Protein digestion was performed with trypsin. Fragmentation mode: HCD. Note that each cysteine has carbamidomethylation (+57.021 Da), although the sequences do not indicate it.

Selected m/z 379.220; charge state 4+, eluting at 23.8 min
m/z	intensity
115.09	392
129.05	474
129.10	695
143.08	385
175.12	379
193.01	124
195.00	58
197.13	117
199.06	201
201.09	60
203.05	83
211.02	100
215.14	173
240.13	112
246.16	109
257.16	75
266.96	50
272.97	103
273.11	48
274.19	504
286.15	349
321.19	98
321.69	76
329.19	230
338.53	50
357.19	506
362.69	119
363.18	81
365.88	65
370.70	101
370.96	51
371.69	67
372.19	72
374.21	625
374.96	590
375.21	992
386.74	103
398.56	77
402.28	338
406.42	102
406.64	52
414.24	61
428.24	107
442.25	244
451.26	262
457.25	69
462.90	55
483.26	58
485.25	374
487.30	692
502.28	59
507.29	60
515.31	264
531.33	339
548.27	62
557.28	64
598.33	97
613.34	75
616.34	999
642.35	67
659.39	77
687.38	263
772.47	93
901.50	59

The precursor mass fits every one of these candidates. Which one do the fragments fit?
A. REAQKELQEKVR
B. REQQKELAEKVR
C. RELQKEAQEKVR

A, that is, REAQKELQEKVR.

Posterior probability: 0.90
What each peak is: 175.12 -> y1 | 201.09 -> EA internal | 257.16 -> y2-NH3 | 274.19 -> y2 | 286.15 -> b2 | 321.19 -> y5-H2O^2 | 321.69 -> y5-NH3^2 | 329.19 -> a3 | 357.19 -> b3 | 362.69 -> b6-H2O^2 | 363.18 -> b6-NH3^2 | 371.69 -> b6^2 | 374.96 -> p-NH3^4 | 375.21 -> p-NH3^4 iso1 | 386.74 -> y6^2 | 402.28 -> y3 | 428.24 -> b7^2 | 442.25 -> y7-H2O^2 | 451.26 -> y7^2 | 483.26 -> b8-H2O^2 | 485.25 -> b4 | 515.31 -> y8^2 | 531.33 -> y4 | 548.27 -> b9-NH3^2 | 613.34 -> b5 | 642.35 -> y5-NH3 | 659.39 -> y5 | 772.47 -> y6 | 901.50 -> y7